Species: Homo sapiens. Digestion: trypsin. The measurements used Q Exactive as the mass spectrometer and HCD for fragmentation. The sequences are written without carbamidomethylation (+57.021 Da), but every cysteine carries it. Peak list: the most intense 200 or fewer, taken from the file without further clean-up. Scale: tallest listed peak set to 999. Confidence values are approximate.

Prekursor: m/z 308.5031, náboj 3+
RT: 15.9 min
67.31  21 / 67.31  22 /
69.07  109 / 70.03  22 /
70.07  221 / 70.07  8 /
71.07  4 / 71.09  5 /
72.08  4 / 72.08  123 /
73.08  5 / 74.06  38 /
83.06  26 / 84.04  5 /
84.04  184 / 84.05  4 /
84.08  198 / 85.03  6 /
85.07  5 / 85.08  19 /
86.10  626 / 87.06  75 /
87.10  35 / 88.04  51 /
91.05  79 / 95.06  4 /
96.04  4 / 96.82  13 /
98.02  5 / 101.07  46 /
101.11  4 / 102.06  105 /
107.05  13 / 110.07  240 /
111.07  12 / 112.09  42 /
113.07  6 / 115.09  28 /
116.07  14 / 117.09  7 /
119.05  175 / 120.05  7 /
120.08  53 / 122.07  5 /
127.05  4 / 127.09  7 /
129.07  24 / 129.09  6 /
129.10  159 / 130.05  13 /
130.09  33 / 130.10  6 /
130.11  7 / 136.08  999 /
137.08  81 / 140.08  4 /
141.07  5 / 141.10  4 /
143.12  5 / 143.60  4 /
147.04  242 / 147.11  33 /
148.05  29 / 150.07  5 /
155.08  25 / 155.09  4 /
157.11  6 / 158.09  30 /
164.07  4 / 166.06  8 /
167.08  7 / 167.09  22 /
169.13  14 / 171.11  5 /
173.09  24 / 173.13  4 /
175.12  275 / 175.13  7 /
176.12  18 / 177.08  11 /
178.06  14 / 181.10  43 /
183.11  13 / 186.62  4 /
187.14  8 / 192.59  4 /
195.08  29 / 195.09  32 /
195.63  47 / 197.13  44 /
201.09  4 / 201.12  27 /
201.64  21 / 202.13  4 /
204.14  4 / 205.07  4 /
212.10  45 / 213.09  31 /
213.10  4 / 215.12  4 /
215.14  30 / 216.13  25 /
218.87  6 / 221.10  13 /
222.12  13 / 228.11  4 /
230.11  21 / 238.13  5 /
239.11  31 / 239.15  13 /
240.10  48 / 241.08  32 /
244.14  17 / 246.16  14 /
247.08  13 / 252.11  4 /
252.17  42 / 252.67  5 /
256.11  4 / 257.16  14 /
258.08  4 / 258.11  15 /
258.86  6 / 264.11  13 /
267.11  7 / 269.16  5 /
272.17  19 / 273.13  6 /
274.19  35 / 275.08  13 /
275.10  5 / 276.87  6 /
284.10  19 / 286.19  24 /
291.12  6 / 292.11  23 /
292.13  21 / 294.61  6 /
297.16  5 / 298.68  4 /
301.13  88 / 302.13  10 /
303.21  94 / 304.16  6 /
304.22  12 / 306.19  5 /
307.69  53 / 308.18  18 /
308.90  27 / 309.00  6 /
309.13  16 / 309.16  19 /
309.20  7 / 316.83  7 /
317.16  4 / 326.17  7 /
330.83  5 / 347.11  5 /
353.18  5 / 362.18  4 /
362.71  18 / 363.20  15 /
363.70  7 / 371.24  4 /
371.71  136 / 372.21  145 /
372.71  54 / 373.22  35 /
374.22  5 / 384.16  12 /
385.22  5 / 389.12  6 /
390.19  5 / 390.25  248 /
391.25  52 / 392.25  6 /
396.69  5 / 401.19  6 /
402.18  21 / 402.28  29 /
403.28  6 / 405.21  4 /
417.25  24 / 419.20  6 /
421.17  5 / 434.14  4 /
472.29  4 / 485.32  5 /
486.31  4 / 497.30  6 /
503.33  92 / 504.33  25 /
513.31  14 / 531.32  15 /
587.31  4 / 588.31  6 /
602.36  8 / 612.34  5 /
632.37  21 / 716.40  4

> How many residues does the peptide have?
7 amino acid residues.

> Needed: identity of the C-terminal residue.
R, that is, arginine.

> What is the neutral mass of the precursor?
It is 922.487 Da, since (m/z − 1.00728) × 3 gives that value.

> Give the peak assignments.
y1 at 175.12, y2 at 303.21, y3 at 390.25, y3^2 at 195.63, y4 at 503.33, y4^2 at 252.17, y5 at 632.37, b2 at 292.13, b3 at 421.17, y1-H2O at 157.11, y1-NH3 at 158.09, y2-NH3 at 286.19, y2-NH3^2 at 143.60, y3-NH3 at 373.22, y3-H2O^2 at 186.62, y4-H2O at 485.32, y4-NH3 at 486.31, y6-H2O^2 at 371.71, y6-NH3^2 at 372.21, b2-NH3 at 275.10, IS-CO internal at 173.13, IS-H2O internal at 183.11, IS internal at 201.12, SK internal at 216.13, QE-CO internal at 230.11, QE-H2O internal at 240.10, QE internal at 258.11, Imm-E-H2O at 84.04, Imm-K-NH3 at 84.08, Imm-L/I at 86.10, Imm-Q at 101.07, Imm-K at 101.11, Imm-E at 102.06, Imm-R-NH3 at 112.09, Imm-Y at 136.08, Imm-K-NH3 iso1 at 85.08, Imm-L/I iso1 at 87.10, Imm-Y iso1 at 137.08, y1 iso1 at 176.12, IS internal iso1 at 202.13, y4^2 iso1 at 252.67, y2 iso1 at 304.22, y6-NH3^2 iso1 at 372.71, y3-NH3 iso1 at 374.22, y3 iso1 at 391.25, y3 iso2 at 392.25, y4 iso1 at 504.33

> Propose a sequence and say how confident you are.
YQEISKR 98%
Probably mixed in: YHTINGHNAEVRK (5+), giving y1 at 147.11, b2 at 301.13, b3 at 402.18, y3 at 402.28, y4 at 531.32, y5 at 602.36